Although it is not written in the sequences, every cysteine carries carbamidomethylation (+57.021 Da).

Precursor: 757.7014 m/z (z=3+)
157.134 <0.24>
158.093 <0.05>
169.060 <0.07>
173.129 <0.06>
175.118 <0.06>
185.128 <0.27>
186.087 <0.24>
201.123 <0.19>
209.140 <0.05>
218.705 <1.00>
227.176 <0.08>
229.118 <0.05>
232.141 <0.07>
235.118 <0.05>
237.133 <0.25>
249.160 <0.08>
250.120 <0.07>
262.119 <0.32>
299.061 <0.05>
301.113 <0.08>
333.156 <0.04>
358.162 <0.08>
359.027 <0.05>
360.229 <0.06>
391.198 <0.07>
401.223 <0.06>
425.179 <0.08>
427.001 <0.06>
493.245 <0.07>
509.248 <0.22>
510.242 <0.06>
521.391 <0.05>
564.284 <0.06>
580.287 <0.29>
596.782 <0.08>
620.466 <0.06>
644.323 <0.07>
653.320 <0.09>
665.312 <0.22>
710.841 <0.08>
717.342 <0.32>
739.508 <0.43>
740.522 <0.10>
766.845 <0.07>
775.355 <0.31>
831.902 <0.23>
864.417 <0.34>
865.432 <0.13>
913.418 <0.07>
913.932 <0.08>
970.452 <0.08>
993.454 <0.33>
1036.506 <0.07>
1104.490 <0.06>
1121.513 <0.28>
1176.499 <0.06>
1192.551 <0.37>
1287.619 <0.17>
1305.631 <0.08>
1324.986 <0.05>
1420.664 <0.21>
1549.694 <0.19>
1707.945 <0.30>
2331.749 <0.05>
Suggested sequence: LAFNYLEDLAQEFHANYGR
P(correct): 0.99
Theoretical neutral mass: 2270.0756 Da | Matched intensity: 59% | Bonds covered: 16 of 18 | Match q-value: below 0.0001 | Residues the ladder does not order: L1-A2, N16-Y17
Fragment matches:
| m/z | ion |
|---|---|
| 175.118 | y1 |
| 232.141 | y2 |
| 509.248 | y4 |
| 580.287 | y5 |
| 717.342 | y6 |
| 864.417 | y7 |
| 993.454 | y8 |
| 1121.513 | y9 |
| 1192.551 | y10 |
| 596.782 | y10²⁺ |
| 1305.631 | y11 |
| 653.320 | y11²⁺ |
| 1420.664 | y12 |
| 710.841 | y12²⁺ |
| 1549.694 | y13 |
| 775.355 | y13²⁺ |
| 831.902 | y14²⁺ |
| 913.418 | y15²⁺ |
| 970.452 | y16²⁺ |
| 185.128 | b2 |
| 158.093 | y1-NH3 |
| 1104.490 | y9-NH3 |
| 1287.619 | y11-H2O |
| 644.323 | y11-H2O²⁺ |
| 766.845 | y13-NH3²⁺ |
| 157.134 | a2 |
| 186.087 | internal AN |
| 201.123 | internal DL-CO |
| 229.118 | internal DL |
| 262.119 | internal FN |
| 333.156 | internal AFN |
| 358.162 | internal LED |
| 391.198 | internal NYL |
| 425.179 | internal FNY |

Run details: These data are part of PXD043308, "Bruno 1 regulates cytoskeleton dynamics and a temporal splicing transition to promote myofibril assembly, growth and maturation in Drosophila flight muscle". Organism: Drosophila melanogaster. Sample conditions: material: flight muscle. Digest: trypsin. The spectra come from Q Exactive HF, and fragmentation was by HCD.